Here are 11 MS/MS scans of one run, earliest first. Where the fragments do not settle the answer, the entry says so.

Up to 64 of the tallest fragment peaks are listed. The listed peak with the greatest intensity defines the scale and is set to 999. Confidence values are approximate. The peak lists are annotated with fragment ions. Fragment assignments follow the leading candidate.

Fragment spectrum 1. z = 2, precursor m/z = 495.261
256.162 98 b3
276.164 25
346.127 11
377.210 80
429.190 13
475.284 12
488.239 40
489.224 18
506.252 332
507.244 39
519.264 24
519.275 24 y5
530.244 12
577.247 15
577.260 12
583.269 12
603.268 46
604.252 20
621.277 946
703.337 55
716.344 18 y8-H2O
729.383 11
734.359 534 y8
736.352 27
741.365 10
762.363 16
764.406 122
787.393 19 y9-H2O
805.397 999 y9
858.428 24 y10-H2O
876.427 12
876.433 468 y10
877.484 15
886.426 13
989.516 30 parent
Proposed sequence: LAAASGEKGVS
Est. probability: 80%
Competing matches: anything else - 20%

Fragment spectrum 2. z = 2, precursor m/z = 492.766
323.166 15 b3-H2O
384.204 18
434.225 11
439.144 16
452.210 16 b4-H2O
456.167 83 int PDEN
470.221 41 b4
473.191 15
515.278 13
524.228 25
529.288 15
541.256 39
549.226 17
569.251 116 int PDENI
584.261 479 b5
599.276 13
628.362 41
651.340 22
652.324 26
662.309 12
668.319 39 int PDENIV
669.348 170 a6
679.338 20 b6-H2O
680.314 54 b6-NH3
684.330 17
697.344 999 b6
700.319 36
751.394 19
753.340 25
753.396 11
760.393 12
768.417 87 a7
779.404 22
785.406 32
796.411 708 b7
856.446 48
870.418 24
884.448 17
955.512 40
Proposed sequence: KPDENIVLG
Est. probability: 99%
Molecular formula: C43H73N11O15
Calculated mass: 983.5288 Da
Protein match: Laccase BP76 (A0A0S3AND7)
Cleavage: one end was not made by the enzyme

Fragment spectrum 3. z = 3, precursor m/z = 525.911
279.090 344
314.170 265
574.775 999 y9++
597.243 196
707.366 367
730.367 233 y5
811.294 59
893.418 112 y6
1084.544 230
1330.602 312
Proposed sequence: ANQNPGTYWIHM(ox)K
Est. probability: 85%
Competing matches: anything else - 15%
Molecular formula: C70H102N20O20S
Calculated mass: 1574.7300 Da
Protein match: Laccase BP76 (A0A0S3AND7)
Cleavage: one end was not made by the enzyme

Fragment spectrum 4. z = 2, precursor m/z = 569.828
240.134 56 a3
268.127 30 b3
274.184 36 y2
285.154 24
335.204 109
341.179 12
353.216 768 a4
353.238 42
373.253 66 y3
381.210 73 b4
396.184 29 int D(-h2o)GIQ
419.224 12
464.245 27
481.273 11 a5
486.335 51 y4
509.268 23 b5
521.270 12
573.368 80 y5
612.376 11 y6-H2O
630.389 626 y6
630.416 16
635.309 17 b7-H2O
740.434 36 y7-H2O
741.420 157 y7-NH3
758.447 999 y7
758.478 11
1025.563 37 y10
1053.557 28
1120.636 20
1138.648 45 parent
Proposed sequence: LD(-h2o)GIQGSIVVR
Est. probability: 85%
Competing matches: anything else - 15%
Molecular formula: C50H87N15O15
Calculated mass: 1137.6506 Da
Protein match: Laccase BP76 (A0A0S3AND7)

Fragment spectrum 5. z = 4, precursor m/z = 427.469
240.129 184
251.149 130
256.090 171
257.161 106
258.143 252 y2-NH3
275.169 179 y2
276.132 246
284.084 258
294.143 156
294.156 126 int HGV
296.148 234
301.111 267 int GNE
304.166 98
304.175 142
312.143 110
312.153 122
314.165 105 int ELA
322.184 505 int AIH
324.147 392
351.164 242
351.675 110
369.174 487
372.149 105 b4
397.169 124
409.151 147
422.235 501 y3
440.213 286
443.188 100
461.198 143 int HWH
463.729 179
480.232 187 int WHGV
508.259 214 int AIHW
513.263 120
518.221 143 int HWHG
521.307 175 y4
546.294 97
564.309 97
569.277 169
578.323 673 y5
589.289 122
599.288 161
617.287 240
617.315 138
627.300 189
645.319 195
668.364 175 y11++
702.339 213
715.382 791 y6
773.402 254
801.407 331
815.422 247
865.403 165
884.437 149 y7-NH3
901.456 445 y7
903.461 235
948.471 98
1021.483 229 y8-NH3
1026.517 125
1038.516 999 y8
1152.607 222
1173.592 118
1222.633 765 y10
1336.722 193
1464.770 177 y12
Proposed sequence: AGNELAIHWHGVFQK
Est. probability: 99%
Molecular formula: C79H115N23O20
Calculated mass: 1705.8689 Da
Protein match: Laccase BP76 (A0A0S3AND7)
Cleavage: one end was not made by the enzyme

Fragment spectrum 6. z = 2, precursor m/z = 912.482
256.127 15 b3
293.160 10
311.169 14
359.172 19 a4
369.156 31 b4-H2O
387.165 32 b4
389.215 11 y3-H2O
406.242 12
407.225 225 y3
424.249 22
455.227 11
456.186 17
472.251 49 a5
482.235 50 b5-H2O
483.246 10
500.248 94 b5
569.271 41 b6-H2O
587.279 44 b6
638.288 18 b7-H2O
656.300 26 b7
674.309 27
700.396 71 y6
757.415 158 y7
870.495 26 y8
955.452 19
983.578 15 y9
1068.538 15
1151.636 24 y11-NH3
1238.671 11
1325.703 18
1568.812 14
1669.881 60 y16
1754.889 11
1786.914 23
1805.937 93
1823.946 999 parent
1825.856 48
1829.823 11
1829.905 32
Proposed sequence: GPTMLSS(-h2o)GQLIGPPVPYK
Est. probability: 80%
Competing matches: GPTMLS(-h2o)SGQLIGPPVPYK - 10%
The site of the modification is ambiguous.
Protein match: Laccase BP76 (A0A0S3AND7)

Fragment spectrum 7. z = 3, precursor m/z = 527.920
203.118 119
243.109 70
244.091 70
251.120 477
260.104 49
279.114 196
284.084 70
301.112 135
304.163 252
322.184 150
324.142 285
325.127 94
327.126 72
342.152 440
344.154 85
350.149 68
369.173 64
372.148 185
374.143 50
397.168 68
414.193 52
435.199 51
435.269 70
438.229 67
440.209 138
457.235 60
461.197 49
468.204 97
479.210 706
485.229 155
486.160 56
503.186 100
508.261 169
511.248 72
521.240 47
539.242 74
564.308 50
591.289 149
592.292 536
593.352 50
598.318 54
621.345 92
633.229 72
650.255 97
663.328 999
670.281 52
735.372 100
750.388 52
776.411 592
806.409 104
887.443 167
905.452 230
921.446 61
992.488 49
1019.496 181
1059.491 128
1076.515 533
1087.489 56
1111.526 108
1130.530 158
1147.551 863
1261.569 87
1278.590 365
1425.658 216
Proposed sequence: unassigned

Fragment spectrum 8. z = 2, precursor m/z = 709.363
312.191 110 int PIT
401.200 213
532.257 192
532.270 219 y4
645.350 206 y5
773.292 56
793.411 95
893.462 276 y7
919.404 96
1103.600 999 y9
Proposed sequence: GQEPITFLLEDR
Est. probability: 90%
Molecular formula: C63H100N16O21
Calculated mass: 1416.7249 Da
Protein match: Laccase BP76 (A0A0S3AND7)
Cleavage: one end was not made by the enzyme

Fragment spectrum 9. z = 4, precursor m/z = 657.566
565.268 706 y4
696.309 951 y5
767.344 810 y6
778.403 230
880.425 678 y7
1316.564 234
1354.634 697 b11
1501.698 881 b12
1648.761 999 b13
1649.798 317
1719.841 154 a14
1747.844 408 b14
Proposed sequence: LHHPFHLHGYDFFVIAMDQFR
Est. probability: 90%
Molecular formula: C126H171N33O28S
Calculated mass: 2626.2692 Da
Protein match: Laccase BP76 (A0A0S3AND7)
Cleavage: one end was not made by the enzyme

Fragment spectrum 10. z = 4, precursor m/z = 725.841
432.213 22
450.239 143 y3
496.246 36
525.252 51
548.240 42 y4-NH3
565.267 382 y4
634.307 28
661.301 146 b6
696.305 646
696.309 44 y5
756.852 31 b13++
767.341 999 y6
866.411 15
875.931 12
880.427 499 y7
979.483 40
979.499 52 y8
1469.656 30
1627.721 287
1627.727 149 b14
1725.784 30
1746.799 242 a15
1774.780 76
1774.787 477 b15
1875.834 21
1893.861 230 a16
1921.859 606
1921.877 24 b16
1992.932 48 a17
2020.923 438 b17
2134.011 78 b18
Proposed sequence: ASDLHHPFHLHGYDFFVIAMDQFR
Est. probability: 90%
Molecular formula: C136H186N36O34S
Calculated mass: 2899.3653 Da
Protein match: Laccase BP76 (A0A0S3AND7)
Cleavage: one end was not made by the enzyme

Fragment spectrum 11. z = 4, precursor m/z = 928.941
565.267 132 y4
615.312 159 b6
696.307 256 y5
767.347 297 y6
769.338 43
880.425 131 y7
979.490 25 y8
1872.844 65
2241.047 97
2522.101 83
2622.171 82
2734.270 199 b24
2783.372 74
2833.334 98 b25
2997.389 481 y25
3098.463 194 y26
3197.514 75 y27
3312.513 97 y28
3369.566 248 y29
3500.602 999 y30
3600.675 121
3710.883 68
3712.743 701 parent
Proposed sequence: IVMGDVTPASDLHHPFHLHGYDFFVIAMDQFR
Est. probability: 90%
Molecular formula: C172H246N44O45S2
Calculated mass: 3711.7755 Da
Protein match: Laccase BP76 (A0A0S3AND7)
Cleavage: one end was not made by the enzyme

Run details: Source organism: Neocapritermes taracua. The study determines the structure of the native blue laccase BP76 that termite workers store externally for suicidal colony defence. A single LC-MS/MS run of digested purified protein was used to characterise the modification product of a K189–C292 crosslink and to confirm suspected sequence mutations. The sample: material: purified blue laccase BP76 protein; extract: LysC and trypsin digest. Digested with trypsin. Instrument | timsTOF SCP.